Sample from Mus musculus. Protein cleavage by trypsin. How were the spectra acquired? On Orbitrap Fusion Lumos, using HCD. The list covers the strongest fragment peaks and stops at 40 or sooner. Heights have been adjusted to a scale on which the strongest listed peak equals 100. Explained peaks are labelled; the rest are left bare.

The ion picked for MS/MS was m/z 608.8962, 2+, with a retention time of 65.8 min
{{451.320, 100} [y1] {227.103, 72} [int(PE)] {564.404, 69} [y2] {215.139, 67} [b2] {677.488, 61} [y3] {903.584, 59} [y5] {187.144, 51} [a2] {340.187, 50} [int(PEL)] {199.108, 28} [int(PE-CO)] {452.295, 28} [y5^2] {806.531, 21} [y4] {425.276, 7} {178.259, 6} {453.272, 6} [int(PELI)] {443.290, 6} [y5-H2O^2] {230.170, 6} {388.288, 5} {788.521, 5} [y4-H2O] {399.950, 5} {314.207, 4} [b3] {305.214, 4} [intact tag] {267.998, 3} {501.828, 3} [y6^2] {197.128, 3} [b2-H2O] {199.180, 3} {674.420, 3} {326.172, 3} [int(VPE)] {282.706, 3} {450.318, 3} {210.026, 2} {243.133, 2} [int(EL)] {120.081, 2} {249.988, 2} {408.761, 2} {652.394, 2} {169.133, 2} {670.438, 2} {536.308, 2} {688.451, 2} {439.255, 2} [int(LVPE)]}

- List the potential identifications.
  TLVPELIK(tmtpro)
Est. probability: 0.99
Could also be: none found